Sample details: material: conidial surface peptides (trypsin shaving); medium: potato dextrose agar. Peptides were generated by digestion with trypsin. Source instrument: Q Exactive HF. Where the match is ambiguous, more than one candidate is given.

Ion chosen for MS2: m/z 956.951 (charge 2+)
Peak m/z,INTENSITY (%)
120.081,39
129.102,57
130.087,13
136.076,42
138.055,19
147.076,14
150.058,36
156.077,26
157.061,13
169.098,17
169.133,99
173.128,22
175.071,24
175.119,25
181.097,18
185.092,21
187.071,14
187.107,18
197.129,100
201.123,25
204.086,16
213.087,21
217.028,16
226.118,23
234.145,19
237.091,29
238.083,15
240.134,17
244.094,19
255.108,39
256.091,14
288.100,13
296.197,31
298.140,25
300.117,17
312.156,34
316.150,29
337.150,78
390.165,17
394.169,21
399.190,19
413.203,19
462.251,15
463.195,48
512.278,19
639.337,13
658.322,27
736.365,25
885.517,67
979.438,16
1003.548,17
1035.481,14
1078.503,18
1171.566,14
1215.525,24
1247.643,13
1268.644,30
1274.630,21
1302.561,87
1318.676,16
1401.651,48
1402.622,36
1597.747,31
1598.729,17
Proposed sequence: ISDPVVSYRETVGGESSM, confident
PTMs: none
Molecular formula: C80H129N21O31S
Monoisotopic mass: 1911.8884 Da
Explained intensity: 32%
Bonds covered: 9 of 17
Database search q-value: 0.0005
Measured neutral mass: 1911.887 Da
Peptide ends: one end was not made by the enzyme
Order not fixed by the main ion series: I1-S2, Y8-T11, V12-S16
What each peak is:
- 136.076: imm Y
- 150.058: y1
- 173.128: a2
- 201.123: b2
- 237.091: y2
- 244.094: GGE internal
- 296.197: PVV internal
- 298.140: b3-H2O
- 300.117: SDP internal
- 312.156: DPV internal
- 316.150: b3
- 399.190: SDPV internal
- 413.203: b4
- 512.278: b5
- 1215.525: y11
- 1247.643: b11
- 1302.561: y12
- 1401.651: y13
- 1597.747: y15